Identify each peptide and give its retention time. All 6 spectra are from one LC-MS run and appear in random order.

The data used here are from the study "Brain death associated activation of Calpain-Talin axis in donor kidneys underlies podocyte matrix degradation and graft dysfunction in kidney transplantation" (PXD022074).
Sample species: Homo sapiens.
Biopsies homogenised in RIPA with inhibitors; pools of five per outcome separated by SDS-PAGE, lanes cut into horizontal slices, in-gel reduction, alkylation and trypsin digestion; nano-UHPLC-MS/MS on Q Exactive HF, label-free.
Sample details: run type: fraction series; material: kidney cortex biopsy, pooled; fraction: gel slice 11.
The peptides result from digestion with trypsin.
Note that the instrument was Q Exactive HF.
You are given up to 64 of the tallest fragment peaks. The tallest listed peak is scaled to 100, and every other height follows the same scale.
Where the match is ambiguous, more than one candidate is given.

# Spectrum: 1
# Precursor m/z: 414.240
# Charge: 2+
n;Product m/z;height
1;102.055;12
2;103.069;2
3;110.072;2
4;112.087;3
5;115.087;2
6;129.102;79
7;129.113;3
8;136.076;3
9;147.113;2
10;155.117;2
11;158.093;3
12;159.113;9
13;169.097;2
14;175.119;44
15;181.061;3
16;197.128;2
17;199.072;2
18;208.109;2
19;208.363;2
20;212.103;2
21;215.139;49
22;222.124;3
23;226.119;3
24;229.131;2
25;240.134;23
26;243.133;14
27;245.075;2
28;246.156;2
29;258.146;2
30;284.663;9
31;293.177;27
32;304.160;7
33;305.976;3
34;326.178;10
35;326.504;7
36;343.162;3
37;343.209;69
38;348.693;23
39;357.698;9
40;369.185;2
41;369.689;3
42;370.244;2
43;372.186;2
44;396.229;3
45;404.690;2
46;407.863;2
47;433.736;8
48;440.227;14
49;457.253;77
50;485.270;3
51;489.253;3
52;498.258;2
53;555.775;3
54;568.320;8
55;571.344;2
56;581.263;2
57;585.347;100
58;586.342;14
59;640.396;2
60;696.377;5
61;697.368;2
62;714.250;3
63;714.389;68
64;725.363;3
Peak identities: 175.119 (y_1 +R); 246.156 (y_2 +A); 343.209 (y_3 +P); 457.253 (y_4 +N); 229.131 (y_4++); 585.347 (y_5 +K); 293.177 (y_5++); 714.389 (y_6 +E); 357.698 (y_6++); 243.133 (b_2 +IE); 485.270 (b_4 +KN); 158.093 (y_1-NH3); 440.227 (y_4-NH3); 568.320 (y_5-NH3); 284.663 (y_5-NH3++); 696.377 (y_6-H2O); 697.368 (y_6-NH3); 348.693 (y_6-H2O++); 215.139 (a_2); 169.097 (PA internal); 212.103 (NP internal); 240.134 (EK-H2O internal); 258.146 (EK internal); 372.186 (EKN internal); 102.055 (imm(E)); 112.087 (imm(R-NH3)); 129.113 (imm(R))
What it could be:
  IEKNPAR | 99%
Eluted at 18.6 min

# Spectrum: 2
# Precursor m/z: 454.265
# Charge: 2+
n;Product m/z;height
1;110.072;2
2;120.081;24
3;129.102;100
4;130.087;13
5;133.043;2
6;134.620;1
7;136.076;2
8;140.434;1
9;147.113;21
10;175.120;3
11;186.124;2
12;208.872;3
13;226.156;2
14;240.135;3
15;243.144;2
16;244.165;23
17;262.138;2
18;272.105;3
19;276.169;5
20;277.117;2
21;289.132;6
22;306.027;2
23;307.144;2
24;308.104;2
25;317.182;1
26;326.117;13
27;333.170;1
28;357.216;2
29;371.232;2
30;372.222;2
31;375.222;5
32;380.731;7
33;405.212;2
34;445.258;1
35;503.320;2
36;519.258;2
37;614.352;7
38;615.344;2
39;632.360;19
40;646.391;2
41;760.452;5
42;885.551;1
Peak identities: 147.113 (y_1 +K); 262.138 (y_2 +D); 375.222 (y_3 +L); 503.320 (y_4 +K); 632.360 (y_5 +E); 760.452 (y_6 +K); 380.731 (y_6++); 276.169 (b_2 +FK); 405.212 (b_3 +E); 646.391 (b_5 +KL); 129.102 (y_1-H2O); 130.087 (y_1-NH3); 357.216 (y_3-H2O); 614.352 (y_5-H2O); 372.222 (y_6-NH3++); 445.258 (parent-H2O++); 120.081 (imm(F))
What it could be:
  FKEKLDK | 99%
Eluted at 21.6 min

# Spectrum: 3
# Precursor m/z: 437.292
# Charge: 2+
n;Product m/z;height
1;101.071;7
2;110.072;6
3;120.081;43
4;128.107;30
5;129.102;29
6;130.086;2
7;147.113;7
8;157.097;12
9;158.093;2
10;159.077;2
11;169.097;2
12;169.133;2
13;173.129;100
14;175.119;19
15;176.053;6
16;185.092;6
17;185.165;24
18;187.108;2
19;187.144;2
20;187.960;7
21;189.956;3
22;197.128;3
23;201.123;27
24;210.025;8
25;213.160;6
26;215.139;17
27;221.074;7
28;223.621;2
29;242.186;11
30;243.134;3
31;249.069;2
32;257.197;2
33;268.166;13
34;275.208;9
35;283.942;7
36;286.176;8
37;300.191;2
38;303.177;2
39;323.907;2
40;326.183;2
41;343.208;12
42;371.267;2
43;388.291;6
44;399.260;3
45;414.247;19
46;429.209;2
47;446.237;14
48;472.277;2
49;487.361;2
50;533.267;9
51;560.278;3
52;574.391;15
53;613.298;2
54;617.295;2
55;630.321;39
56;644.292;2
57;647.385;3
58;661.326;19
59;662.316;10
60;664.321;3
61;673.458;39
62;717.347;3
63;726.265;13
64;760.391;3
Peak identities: 147.113 (y_1 +K); 275.208 (y_2 +K); 388.291 (y_3 +L); 487.361 (y_4 +V); 574.391 (y_5 +S); 673.458 (y_6 +V); 201.123 (b_2 +TV); 300.191 (b_3 +V); 129.102 (y_1-H2O); 130.086 (y_1-NH3); 257.197 (y_2-H2O); 371.267 (y_3-NH3); 173.129 (a_2); 268.166 (VVS-H2O internal); 286.176 (VVS internal); 399.260 (VSVL internal)
What it could be:
  TVVSVLKK | 99%
Eluted at 28.0 min

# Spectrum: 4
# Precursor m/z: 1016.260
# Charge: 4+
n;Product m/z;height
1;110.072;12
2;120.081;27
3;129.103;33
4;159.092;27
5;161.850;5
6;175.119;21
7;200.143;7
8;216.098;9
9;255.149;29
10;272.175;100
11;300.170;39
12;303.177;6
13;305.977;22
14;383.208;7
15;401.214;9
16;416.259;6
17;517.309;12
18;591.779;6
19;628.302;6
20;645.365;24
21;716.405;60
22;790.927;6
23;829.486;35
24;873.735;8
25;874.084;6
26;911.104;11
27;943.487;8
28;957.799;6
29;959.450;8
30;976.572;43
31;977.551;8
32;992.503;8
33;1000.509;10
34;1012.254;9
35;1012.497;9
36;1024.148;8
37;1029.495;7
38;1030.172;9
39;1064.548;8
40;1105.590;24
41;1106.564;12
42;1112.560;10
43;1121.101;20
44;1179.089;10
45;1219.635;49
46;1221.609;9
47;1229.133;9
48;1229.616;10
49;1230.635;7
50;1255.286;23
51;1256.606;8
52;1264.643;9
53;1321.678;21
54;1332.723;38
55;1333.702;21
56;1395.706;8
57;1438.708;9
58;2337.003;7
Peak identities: 175.119 (y_1 +R); 303.177 (y_2 +Q); 416.259 (y_3 +L); 517.309 (y_4 +T); 645.365 (y_5 +Q); 716.405 (y_6 +A); 829.486 (y_7 +L); 976.572 (y_8 +F); 1105.590 (y_9 +E); 1219.635 (y_10 +N); 1332.723 (y_11 +L); 1000.509 (y_17++); 1064.548 (y_18++ +K); 1121.101 (y_19++ +L); 1229.133 (y_21++ +TD); 1264.643 (y_22++ +A); 1321.678 (y_23++ +N); 1438.708 (y_25++ +SF); 300.170 (b_2 +WI); 401.214 (b_3 +T); 959.450 (b_8); 1029.495 (b_27+++); 383.208 (b_3-H2O); 628.302 (b_11-H2O++); 272.175 (a_2); 110.072 (imm(H)); 120.081 (imm(F)); 159.092 (imm(W))
What it could be:
  WITAKEDDLNSFNATDLKDLSSHQLNEFLAQTLQR | 99%
Eluted at 70.2 min

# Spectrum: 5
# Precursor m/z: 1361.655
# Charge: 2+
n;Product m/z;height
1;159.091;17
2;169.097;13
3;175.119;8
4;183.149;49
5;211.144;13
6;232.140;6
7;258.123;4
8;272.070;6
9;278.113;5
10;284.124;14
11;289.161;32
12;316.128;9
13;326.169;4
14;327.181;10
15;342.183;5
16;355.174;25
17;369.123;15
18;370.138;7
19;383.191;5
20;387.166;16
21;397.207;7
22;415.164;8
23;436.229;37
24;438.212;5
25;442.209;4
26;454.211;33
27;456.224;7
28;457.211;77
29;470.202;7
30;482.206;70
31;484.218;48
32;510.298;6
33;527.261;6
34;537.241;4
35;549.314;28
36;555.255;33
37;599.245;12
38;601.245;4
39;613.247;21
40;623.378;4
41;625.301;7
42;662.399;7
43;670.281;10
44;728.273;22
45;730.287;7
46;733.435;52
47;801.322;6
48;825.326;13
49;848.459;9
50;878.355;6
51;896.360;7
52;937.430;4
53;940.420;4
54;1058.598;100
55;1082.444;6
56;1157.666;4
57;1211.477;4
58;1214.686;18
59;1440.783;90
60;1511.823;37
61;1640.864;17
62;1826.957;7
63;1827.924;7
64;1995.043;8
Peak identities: 175.119 (y_1 +R); 232.140 (y_2 +G); 289.161 (y_3 +G); 436.229 (y_4 +F); 549.314 (y_5 +I); 662.399 (y_6 +I); 733.435 (y_7 +A); 848.459 (y_8 +D); 1058.598 (y_10 +PI); 1157.666 (y_11 +V); 1214.686 (y_12 +G); 1440.783 (y_14 +PE); 1511.823 (y_15 +A); 1640.864 (y_16 +E); 1826.957 (y_17 +W); 1995.043 (y_19 +PA); 272.070 (b_2 +(pyro)-QC(cam)); 369.123 (b_3 +P); 482.206 (b_4 +I); 613.247 (b_5 +M); 728.273 (b_6 +D); 825.326 (b_7 +P); 896.360 (b_8 +A); 1082.444 (b_9 +W); 1211.477 (b_10 +E); 878.355 (b_8-H2O); 454.211 (a_4); 169.097 (PA internal); 183.149 (PI-CO internal); 211.144 (PI internal); 258.123 (AW internal); 284.124 (DPA internal); 316.128 (WE internal); 326.169 (PID internal); 342.183 (PIM internal); 355.174 (PAW internal); 383.191 (PEGV internal); 387.166 (AWE internal); 397.207 (PIDA internal); 415.164 (MDPA internal); 457.211 (PIMD internal); 470.202 (DPAW internal); 484.218 (PAWE internal); 555.255 (PAWEA internal); 623.378 (PIDAII internal); 625.301 (PIMDPA internal); 159.091 (imm(W))
What it could be:
  (pyro)-QC(cam)PIMDPAWEAPEGVPIDAIIFGGR | 99%
Eluted at 79.2 min

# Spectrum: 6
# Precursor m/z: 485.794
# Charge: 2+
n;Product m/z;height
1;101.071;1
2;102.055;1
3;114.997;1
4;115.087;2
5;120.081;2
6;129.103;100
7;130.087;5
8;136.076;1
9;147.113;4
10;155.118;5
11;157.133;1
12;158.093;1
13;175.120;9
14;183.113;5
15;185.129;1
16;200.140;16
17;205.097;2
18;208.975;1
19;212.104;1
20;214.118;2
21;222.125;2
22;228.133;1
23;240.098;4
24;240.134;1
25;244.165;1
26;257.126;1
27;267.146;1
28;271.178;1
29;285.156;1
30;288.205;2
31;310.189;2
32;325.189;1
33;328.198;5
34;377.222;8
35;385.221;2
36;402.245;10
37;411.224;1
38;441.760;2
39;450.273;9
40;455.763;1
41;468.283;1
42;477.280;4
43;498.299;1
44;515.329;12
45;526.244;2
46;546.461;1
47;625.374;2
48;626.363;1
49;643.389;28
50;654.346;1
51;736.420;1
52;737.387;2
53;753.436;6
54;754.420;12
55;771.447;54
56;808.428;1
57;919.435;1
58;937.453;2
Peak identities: 175.120 (y_1 +R); 288.205 (y_2 +L); 402.245 (y_3 +N); 515.329 (y_4 +L); 643.389 (y_5 +Q); 771.447 (y_6 +Q); 450.273 (y_7++ +K); 200.140 (b_2 +AK); 328.198 (b_3 +Q); 158.093 (y_1-NH3); 271.178 (y_2-NH3); 385.221 (y_3-NH3); 498.299 (y_4-NH3); 626.363 (y_5-NH3); 754.420 (y_6-NH3); 441.760 (y_7-NH3++); 183.113 (b_2-NH3); 310.189 (b_3-H2O); 477.280 (parent-NH3++); 228.133 (LN internal); 257.126 (QQ internal); 101.071 (imm(Q))
What it could be:
  AKQQLNLR | 99%
Eluted at 24.0 min